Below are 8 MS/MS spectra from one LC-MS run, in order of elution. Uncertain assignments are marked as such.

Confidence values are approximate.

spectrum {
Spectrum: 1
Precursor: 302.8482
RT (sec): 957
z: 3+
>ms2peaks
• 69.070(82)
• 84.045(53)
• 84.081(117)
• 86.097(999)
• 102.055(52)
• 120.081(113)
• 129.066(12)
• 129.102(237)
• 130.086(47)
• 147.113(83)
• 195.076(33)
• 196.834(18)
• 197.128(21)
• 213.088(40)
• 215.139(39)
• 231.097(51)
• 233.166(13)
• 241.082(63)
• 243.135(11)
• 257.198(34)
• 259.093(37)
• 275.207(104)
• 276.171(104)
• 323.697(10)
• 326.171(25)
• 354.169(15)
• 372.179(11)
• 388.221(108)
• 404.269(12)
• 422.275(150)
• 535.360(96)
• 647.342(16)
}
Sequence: LEELFKK (very high)
Error: +0.6 ppm
Precursor neutral mass: 905.523 Da
Specificity: one end was not made by the enzyme
Residues whose order the peaks leave open: L1-E2
Matched peaks: 86.097 imm. L/I, 129.102 y1-H2O, 422.275 y3, 84.081 imm. K-NH3, 120.081 imm. F, 388.221 y6-H2O 2+, 275.207 y2, 276.171 int(FK), 535.360 y4, 147.113 y1, 241.082 int(EE-H2O), 84.045 imm. E-H2O, 102.055 imm. E, 231.097 int(EE-CO), 130.086 y1-NH3, 215.139 a2, 259.093 int(EE), 257.198 y2-H2O, 354.169 b3-H2O, 404.269 y3-H2O, 372.179 b3, 243.135 b2, 323.697 y5-H2O 2+

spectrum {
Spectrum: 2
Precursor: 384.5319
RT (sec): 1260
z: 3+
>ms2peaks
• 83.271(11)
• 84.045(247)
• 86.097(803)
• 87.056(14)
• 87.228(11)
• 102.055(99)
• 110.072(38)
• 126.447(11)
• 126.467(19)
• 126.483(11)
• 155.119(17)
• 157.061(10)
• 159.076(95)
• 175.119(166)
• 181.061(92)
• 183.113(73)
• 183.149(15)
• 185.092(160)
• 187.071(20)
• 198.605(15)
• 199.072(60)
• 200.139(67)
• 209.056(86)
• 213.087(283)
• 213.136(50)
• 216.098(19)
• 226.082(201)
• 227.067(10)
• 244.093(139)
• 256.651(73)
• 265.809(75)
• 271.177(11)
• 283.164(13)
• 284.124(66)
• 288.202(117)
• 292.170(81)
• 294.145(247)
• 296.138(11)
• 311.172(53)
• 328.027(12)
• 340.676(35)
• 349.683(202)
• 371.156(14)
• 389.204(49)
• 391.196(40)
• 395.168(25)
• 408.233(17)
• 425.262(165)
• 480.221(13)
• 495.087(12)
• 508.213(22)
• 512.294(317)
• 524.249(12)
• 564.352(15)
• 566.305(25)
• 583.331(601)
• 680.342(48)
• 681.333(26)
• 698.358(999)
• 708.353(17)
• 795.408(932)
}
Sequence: ENLPDASHLR (very high)
Error: +0.7 ppm
Precursor neutral mass: 1150.574 Da
Specificity: one end was not made by the enzyme
Residues whose order the peaks leave open: E1-N2
Matched peaks: 698.358 y6, 795.408 y7, 86.097 imm. L/I, 583.331 y5, 512.294 y4, 213.087 int(PD), 84.045 imm. E-H2O, 349.683 y6 2+, 226.082 b2-H2O, 175.119 y1, 425.262 y3, 185.092 int(PD-CO), 244.093 b2, 288.202 y2, 102.055 a1, 159.076 int(AS), 292.170 y5 2+, 265.809 y7 3+, 256.651 y4 2+, 284.124 int(PDA), 213.136 y3 2+, 389.204 y7-H2O 2+, 680.342 y6-H2O, 110.072 imm. H, 340.676 y6-H2O 2+, 681.333 y6-NH3, 566.305 y5-NH3, 508.213 int(PDASH), 187.071 int(DA), 216.098 a2, 408.233 y3-NH3, 87.056 imm. N, 371.156 int(PDAS), 283.164 y5-H2O 2+, 271.177 y2-NH3, 296.138 int(ASH), 227.067 b2-NH3

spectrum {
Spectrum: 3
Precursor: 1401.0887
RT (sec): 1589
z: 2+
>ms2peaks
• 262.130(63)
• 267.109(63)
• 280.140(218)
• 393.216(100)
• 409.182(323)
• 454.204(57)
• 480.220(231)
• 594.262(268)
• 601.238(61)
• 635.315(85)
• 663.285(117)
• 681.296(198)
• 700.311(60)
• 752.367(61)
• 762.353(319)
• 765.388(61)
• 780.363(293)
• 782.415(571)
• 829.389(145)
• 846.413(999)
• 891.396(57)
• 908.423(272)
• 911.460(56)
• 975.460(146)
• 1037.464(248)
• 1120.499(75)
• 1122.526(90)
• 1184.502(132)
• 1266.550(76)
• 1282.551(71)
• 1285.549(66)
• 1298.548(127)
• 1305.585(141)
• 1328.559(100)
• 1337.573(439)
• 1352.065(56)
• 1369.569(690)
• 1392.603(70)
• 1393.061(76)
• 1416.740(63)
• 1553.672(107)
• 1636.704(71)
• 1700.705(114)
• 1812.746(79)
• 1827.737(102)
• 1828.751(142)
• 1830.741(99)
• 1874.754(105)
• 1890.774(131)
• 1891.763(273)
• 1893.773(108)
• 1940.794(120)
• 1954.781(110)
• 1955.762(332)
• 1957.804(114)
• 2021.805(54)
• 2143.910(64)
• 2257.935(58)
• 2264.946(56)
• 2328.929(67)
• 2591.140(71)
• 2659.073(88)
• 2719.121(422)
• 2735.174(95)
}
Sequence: AAHEANSVQEM[Dioxidation]TMSC[Carbamidomethyl]FEPNNQM[Oxidation]VK (low) or AAHEANSVQEMTM[Dioxidation]SC[Carbamidomethyl]FEPNNQM[Oxidation]VK (very low)
The site of the modification is ambiguous.
Precursor neutral mass: 2800.163 Da
Matched peaks (best match): 846.413 y7, 1369.569 y11, 782.415 y7-CH4SO, 1955.762 b17, 409.182 b4, 762.353 b8-H2O, 780.363 b8, 908.423 b9, 594.262 b6, 1037.464 b10, 480.220 b5, 280.140 b3, 681.296 b7, 975.460 y8, 829.389 y7-NH3, 1305.585 y11-CH4SO, 663.285 b7-H2O, 1957.804 y16-CH4SO, 1700.705 y14-CH4SO, 1893.773 y15, 393.216 y3, 1122.526 y9, 2659.073 y22, 635.315 y5, 1282.551 y10, 2143.910 y18-CH4SO, 262.130 b3-H2O, 267.109 int(HE), 752.367 a8, 601.238 int(PNNQM[Oxidation]), 700.311 int(PNNQM[Oxidation]V), 454.204 int(PNNQ), 891.396 b9-NH3, 911.460 y8-CH4SO, 2021.805 y16

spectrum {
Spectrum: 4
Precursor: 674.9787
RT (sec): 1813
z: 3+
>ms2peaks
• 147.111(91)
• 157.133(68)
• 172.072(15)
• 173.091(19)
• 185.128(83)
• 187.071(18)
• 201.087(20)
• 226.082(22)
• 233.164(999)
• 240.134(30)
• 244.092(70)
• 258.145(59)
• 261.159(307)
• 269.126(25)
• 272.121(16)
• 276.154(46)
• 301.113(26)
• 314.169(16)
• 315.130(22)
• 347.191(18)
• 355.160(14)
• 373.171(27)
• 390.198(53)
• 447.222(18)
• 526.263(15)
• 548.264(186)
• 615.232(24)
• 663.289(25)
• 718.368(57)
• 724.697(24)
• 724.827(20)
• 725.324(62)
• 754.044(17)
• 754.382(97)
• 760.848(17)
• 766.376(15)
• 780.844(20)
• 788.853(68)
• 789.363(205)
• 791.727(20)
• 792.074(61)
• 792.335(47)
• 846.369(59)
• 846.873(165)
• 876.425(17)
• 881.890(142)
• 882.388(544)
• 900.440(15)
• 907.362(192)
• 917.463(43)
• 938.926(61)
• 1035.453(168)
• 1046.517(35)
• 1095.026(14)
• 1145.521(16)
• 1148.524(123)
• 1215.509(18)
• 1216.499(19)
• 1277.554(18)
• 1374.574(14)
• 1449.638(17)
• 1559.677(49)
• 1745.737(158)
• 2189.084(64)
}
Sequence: FLADGAGNELKDEDSANEK (very high)
Error: -1.7 ppm
Precursor neutral mass: 2021.914 Da
Specificity: one end was not made by the enzyme
Residues whose order the peaks leave open: F1-L2, G5-A6, G7-E9, S15-A16
Matched peaks: 233.164 a2, 261.159 b2, 907.362 y8, 548.264 y5, 1035.453 y9, 1745.737 y17-NH3, 881.890 y17 2+, 1148.524 y10, 147.111 y1, 185.128 int(LA), 244.092 int(NE), 788.853 y15 2+, 157.133 int(LA-CO), 846.369 y16 2+, 258.145 y2-H2O, 390.198 y3, 1559.677 y15-NH3, 792.335 y7, 276.154 y2, 373.171 y3-NH3, 301.113 int(GNE), 663.289 y6, 315.130 int(ANE), 226.082 int(NE-H2O), 724.827 y13 2+, 447.222 b4, 187.071 int(AD), 172.072 int(GN)

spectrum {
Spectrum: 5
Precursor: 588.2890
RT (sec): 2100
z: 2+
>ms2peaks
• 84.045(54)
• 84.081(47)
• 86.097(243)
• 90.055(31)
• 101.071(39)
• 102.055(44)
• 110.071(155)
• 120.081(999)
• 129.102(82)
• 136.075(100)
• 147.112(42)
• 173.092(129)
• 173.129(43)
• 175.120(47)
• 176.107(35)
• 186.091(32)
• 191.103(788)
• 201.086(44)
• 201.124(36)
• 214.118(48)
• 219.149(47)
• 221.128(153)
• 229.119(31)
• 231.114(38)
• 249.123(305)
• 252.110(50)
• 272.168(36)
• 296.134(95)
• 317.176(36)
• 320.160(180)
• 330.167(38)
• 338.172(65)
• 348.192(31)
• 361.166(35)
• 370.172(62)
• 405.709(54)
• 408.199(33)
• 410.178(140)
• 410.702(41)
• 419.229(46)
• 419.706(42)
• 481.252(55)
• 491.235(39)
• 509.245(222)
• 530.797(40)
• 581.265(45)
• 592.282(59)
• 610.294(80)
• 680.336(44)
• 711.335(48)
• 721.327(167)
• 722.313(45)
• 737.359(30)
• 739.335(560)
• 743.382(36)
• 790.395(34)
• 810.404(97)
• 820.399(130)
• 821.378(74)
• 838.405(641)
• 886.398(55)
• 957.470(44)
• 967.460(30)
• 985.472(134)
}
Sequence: TGHNVTEVFTA (very high)
Error: +1.4 ppm
Precursor neutral mass: 1174.563 Da
Specificity: one end was not made by the enzyme
Residues whose order the peaks leave open: T1-H3
Matched peaks: 120.081 imm. F, 191.103 y2, 838.405 b8, 739.335 b7, 249.123 int(FT), 509.245 b5, 320.160 y3-H2O, 721.327 b7-H2O, 110.071 imm. H, 221.128 int(FT-CO), 410.178 b4, 985.472 b9, 820.399 b8-H2O, 173.092 y2-H2O, 810.404 a8, 296.134 b3, 610.294 b6, 821.378 b8-NH3, 338.172 y3, 370.172 b7 2+, 592.282 b6-H2O, 481.252 a5, 84.045 imm. E-H2O, 252.110 int(HN), 214.118 int(NV), 419.229 y4-H2O, 722.313 b7-NH3, 102.055 imm. E, 173.129 int(VT-CO), 419.706 b8 2+, 410.702 b8-H2O 2+, 491.235 b5-H2O, 330.167 int(VTE), 231.114 int(FT-H2O), 201.124 int(VT), 361.166 b7-H2O 2+, 408.199 int(GHNV), 229.119 int(EV), 90.055 y1, 348.192 int(VFT), 967.460 b9-H2O

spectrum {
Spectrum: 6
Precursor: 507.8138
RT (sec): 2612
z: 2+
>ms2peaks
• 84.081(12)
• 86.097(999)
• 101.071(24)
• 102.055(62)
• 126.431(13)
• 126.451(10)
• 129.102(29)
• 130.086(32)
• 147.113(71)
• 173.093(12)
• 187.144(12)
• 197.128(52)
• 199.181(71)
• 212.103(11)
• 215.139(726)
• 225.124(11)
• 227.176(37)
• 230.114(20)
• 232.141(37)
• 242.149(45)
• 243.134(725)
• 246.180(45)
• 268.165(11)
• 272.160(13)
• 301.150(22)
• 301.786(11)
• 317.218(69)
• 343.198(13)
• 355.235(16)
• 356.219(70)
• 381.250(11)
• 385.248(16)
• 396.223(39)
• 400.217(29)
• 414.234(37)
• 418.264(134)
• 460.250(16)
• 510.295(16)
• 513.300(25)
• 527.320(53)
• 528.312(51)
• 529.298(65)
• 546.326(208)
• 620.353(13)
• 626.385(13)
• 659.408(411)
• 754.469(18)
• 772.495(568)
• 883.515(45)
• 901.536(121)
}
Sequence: LEILQTAVK (very high)
Error: +0.9 ppm
Precursor neutral mass: 1013.613 Da
Specificity: one end was not made by the enzyme
Residues whose order the peaks leave open: none
Matched peaks: 86.097 imm. L/I, 215.139 a2, 243.134 b2, 772.495 y7, 659.408 y6, 546.326 y5, 418.264 y4, 901.536 y8, 199.181 int(IL-CO), 147.113 y1, 356.219 b3, 317.218 y3, 529.298 y5-NH3, 102.055 imm. E, 528.312 y5-H2O, 883.515 y8-H2O, 242.149 int(LQ), 246.180 y2, 227.176 int(IL), 414.234 int(LQTA), 130.086 y1-NH3, 400.217 int(QTAV), 129.102 y1-H2O, 101.071 imm. Q, 301.150 int(QTA), 230.114 int(QT), 355.235 int(ILQ), 343.198 int(LQT), 272.160 int(TAV), 84.081 imm. K-NH3, 173.093 int(TA), 225.124 b2-H2O, 212.103 int(QT-H2O)

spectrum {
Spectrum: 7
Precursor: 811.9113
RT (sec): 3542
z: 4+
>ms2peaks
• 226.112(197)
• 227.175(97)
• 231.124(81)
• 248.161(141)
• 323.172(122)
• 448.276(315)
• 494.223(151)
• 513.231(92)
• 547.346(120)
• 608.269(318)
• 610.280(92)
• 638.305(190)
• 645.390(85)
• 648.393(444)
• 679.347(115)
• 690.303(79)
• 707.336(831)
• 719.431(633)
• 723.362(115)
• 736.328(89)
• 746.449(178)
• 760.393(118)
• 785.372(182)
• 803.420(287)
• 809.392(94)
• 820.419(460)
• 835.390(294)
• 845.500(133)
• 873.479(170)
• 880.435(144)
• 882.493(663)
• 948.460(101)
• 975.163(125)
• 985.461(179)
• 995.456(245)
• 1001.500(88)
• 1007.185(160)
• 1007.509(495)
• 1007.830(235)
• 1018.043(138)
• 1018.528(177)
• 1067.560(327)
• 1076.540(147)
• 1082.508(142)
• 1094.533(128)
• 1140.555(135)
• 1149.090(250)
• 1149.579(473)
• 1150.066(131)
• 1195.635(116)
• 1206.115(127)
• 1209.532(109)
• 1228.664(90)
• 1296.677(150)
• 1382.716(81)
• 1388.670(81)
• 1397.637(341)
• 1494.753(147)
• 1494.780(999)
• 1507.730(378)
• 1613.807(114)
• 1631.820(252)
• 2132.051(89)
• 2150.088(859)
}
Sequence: AGPPPSDNVLFN[Deamidated]GFAKHPTTGAGQYATVSLTK (moderate)
Precursor neutral mass: 3243.616 Da
Matched peaks: 1494.780 y15, 2150.088 y21, 882.493 y8, 719.431 y7, 648.393 y6, 1397.637 b14-NH3, 1067.560 y10, 608.269 int(PPPSDN), 448.276 y4, 835.390 b9, 1631.820 y16, 1149.090 y22 2+, 1007.185 y29 3+, 494.223 int(PPPSD), 1296.677 y13, 248.161 y2, 1018.043 y20 2+, 1140.555 y22-NH3 2+, 323.172 b4, 547.346 y5, 1195.635 y12, 1613.807 b16, 610.280 int(PPSDNV), 513.231 int(PSDNV), 2132.051 y21-H2O, 736.328 b8

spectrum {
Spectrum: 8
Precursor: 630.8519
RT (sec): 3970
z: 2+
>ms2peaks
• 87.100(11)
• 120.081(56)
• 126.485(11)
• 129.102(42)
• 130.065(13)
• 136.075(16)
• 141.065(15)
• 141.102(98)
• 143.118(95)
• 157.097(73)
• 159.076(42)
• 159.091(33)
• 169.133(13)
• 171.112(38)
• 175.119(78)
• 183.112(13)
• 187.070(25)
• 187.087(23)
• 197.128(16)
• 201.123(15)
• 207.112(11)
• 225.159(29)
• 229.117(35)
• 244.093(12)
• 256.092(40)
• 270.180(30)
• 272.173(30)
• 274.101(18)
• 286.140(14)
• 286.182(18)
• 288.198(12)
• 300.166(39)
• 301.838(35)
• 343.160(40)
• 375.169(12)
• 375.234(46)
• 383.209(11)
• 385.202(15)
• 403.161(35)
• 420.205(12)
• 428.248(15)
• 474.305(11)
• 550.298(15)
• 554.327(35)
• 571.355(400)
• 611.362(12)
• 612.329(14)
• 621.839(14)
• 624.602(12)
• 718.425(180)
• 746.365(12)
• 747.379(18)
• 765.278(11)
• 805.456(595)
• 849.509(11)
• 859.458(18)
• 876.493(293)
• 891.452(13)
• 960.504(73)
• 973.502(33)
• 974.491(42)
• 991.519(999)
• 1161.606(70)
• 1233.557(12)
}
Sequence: VGIN[Deamidated]ASFPVSIR (very high)
Error: +1.5 ppm
Precursor neutral mass: 1259.689 Da
Residues whose order the peaks leave open: V1-G2
Matched peaks: 991.519 y9, 805.456 y7, 571.355 y5, 876.493 y8, 718.425 y6, 143.118 int(GI-CO), 175.119 y1, 157.097 b2, 120.081 imm. F, 375.234 y3, 159.076 int(AS), 129.102 a2, 974.491 y9-NH3, 256.092 int(N[Deamidated]AS-H2O), 171.112 int(GI), 229.117 int(IN[Deamidated]), 554.327 y5-NH3, 973.502 b10, 270.180 b3, 187.070 int(N[Deamidated]A), 274.101 int(N[Deamidated]AS), 859.458 y8-NH3, 197.128 int(PV), 141.065 int(AS-H2O), 201.123 int(SI), 385.202 b4, 621.839 prec-H2O 2+, 286.140 int(GIN[Deamidated]), 169.133 int(PV-CO), 183.112 int(SI-H2O), 288.198 y2, 474.305 y4

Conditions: Taxonomy: Sordaria macrospora. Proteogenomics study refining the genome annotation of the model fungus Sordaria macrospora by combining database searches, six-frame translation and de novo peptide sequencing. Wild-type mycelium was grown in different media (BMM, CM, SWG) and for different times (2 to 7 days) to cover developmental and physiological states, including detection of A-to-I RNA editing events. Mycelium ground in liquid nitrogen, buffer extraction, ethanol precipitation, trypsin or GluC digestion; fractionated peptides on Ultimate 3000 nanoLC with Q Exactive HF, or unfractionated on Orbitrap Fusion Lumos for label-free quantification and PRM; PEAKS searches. The sample: strain: R19027 (wild type); genotype: wild type; genome: PRJNA391581; material: mycelium; time: 7 days; medium: BMM liquid medium; method: trypsin digestion, pH 8. Protease: trypsin.